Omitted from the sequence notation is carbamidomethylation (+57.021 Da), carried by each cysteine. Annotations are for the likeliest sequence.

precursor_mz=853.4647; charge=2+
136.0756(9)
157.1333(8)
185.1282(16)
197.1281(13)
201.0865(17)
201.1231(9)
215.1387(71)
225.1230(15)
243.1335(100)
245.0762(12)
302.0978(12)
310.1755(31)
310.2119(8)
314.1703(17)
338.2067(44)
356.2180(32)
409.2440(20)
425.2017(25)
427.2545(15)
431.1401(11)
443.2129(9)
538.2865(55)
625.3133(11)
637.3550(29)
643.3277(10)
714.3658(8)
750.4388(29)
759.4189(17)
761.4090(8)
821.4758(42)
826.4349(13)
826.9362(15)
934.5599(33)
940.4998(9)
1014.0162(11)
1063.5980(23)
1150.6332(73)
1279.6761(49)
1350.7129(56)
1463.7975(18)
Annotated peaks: 136.0756 immonium Y; 157.1333 internal-LA-CO; 185.1282 internal-LA; 201.0865 internal-AE; 215.1387 a2; 225.1230 b2-H2O; 243.1335 b2; 310.1755 y2; 314.1703 internal-LAE; 338.2067 b3-H2O; 356.2180 b3; 409.2440 b4-H2O; 425.2017 y3; 427.2545 b4; 538.2865 y4; 625.3133 b6-H2O; 637.3550 y5; 643.3277 b6; 750.4388 y6; 821.4758 y7; 934.5599 y8; 1063.5980 y9; 1150.6332 y10; 1279.6761 y11; 1350.7129 y12; 1463.7975 y13
Matches:
#1 ELLAESELALVLDYK [almost certain]
Mods: none; Elemental formula: C78H128N16O26; Error: -2.2 ppm; Intensity explained: 85%; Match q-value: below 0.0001; Residues the ladder does not order: E1-L2, Y14-K15

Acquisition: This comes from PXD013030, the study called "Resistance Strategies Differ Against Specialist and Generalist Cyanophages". Experimental condition: organism: Synechococcus; treatment: cyanophage infection. The digesting enzyme was trypsin. The instrument was Q Exactive, and the fragmentation method was HCD.